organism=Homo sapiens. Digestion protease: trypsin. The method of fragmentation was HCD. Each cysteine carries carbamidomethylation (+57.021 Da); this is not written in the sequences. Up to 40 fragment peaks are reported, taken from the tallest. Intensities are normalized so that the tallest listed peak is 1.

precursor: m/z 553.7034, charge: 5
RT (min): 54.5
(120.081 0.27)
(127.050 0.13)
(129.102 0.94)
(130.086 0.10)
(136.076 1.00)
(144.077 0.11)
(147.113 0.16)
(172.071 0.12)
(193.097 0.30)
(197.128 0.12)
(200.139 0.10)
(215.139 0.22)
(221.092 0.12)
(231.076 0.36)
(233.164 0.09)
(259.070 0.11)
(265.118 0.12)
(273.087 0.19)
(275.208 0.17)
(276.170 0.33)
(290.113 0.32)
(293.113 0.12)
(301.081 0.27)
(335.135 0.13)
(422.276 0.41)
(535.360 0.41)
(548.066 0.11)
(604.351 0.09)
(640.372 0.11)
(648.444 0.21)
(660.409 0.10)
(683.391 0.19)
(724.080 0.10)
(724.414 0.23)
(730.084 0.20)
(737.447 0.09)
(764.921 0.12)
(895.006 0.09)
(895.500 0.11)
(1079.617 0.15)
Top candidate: NGYEIGTIKLFYSAKNTSELLFKK
Match probability: 99%
Mods: none; Elemental formula: C129H202N30O37; Cleavages seen: 12 of 23; Residues whose order the peaks leave open: N1-G2, E4-I5, G6-F11, S13-A14, N16-E19
Assigned peaks: 120.081 = imm(F); 129.102 = y1-H2O; 130.086 = y1-NH3; 136.076 = imm(Y); 144.077 = a2; 147.113 = y1; 172.071 = b2; 193.097 = GY-CO internal; 197.128 = TI-H2O internal; 200.139 = AK internal; 215.139 = TI internal; 221.092 = GY internal; 265.118 = YE-CO internal; 275.208 = y2; 276.170 = FK internal; 293.113 = YE internal; 335.135 = b3; 422.276 = y3; 535.360 = y4; 604.351 = y10^2; 648.444 = y5; 683.391 = y12^2; 730.084 = y19^3; 764.921 = y13^2; 1079.617 = y9